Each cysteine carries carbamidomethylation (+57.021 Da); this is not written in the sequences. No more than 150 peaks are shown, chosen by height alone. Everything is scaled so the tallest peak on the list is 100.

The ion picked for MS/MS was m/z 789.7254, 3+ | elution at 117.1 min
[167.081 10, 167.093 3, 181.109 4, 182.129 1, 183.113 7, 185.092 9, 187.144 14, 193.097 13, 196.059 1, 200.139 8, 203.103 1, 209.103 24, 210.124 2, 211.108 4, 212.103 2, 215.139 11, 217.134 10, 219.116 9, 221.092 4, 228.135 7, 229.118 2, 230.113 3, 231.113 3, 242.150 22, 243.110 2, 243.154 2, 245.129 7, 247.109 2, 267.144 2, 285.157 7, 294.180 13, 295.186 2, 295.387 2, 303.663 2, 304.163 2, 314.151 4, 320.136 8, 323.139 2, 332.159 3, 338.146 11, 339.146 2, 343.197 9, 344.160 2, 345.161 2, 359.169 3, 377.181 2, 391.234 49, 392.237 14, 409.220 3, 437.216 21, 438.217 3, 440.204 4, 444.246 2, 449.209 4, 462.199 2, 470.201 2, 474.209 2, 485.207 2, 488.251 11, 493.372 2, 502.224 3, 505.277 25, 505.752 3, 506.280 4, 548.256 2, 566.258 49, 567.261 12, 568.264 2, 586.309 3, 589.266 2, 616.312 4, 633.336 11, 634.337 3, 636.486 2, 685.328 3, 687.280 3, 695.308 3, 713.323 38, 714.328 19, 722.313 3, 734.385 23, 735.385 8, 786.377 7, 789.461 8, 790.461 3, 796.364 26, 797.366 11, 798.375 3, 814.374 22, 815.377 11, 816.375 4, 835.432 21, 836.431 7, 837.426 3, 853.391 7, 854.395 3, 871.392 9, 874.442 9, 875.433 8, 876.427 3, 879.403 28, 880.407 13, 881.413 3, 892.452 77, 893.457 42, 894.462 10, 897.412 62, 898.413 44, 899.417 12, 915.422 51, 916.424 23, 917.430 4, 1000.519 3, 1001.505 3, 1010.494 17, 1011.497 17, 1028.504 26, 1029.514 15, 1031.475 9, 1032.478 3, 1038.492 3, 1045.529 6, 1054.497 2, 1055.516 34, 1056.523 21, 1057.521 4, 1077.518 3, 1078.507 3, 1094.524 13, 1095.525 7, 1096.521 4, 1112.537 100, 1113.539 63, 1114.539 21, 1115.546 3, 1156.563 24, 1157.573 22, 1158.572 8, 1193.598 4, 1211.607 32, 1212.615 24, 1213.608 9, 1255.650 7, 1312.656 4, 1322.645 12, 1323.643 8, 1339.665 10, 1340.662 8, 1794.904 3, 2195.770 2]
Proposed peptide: HAEVEFTTLQVGYGTTQNPFK (prob. 0.99)
Modifications: none
Formula: C107H159N27O34
Monoisotopic mass: 2366.1543 Da
Precursor error: +0.0 ppm
Cleavages seen: 18 of 20
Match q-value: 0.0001
Observed mass: 2366.154 Da
Peaks accounted for: 181.109 = a2, 185.092 = TT-H2O internal, 187.144 = TL-CO internal, 193.097 = GY-CO internal, 200.139 = QV-CO internal, 203.103 = TT internal, 209.103 = b2, 211.108 = EV-H2O internal, 212.103 = NP internal, 215.139 = TL internal, 217.134 = PF-CO internal, 221.092 = GY internal, 228.135 = QV internal, 229.118 = EV internal, 230.113 = TQ internal, 242.150 = LQ internal, 243.110 = QN internal, 243.154 = LQ internal isotope, 245.129 = PF internal, 285.157 = QVG internal, 294.180 = y2, 295.186 = y2 isotope, 320.136 = b3-H2O, 338.146 = b3, 339.146 = b3 isotope, 343.197 = TLQ internal, 359.169 = NPF internal, 377.181 = VGYG internal, 391.234 = y3, 392.237 = y3 isotope, 409.220 = a4, 437.216 = b4, 438.217 = b4 isotope, 444.246 = TTLQ internal, 449.209 = b8-H2O^2, 488.251 = y4-NH3, 505.277 = y4, 505.752 = b9-H2O^2, 506.280 = y4 isotope, 566.258 = b5, 567.261 = b5 isotope, 568.264 = b5 2nd isotope, 616.312 = y5-NH3, 633.336 = y5, 634.337 = y5 isotope, 685.328 = a6, 695.308 = b6-H2O, 713.323 = b6, 714.328 = b6 isotope, 734.385 = y6, 735.385 = y6 isotope, 786.377 = a7, 796.364 = b7-H2O, 797.366 = b7-H2O isotope, 798.375 = b7-H2O 2nd isotope, 814.374 = b7, 815.377 = b7 isotope, 816.375 = b7 2nd isotope, 835.432 = y7, 836.431 = y7 isotope, 837.426 = y7 2nd isotope, 874.442 = y8-H2O, 875.433 = y8-NH3, 892.452 = y8, 893.457 = y8 isotope, 894.462 = y8 2nd isotope, 897.412 = b8-H2O, 898.413 = b8-H2O isotope, 899.417 = b8-H2O 2nd isotope, 915.422 = b8, 916.424 = b8 isotope, 917.430 = b8 2nd isotope, 1010.494 = b9-H2O, 1011.497 = b9-H2O isotope, 1028.504 = b9, 1029.514 = b9 isotope, 1038.492 = y9-NH3, 1055.516 = y9, 1056.523 = y9 isotope, 1057.521 = y9 2nd isotope, 1094.524 = y10-H2O, 1095.525 = y10-H2O isotope, 1096.521 = y10-H2O 2nd isotope, 1112.537 = y10, 1113.539 = y10 isotope, 1114.539 = y10 2nd isotope, 1115.546 = y10 3rd isotope, 1156.563 = b10, 1157.573 = b10 isotope, 1158.572 = b10 2nd isotope, 1193.598 = y11-H2O, 1211.607 = y11, 1212.615 = y11 isotope, 1213.608 = y11 2nd isotope, 1312.656 = b12, 1322.645 = y12-NH3, 1323.643 = y12-NH3 isotope, 1339.665 = y12, 1340.662 = y12 isotope

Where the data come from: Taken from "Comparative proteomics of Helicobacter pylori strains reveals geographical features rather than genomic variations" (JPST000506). Sample details: organism: Helicobacter pylori. The digestion used trypsin.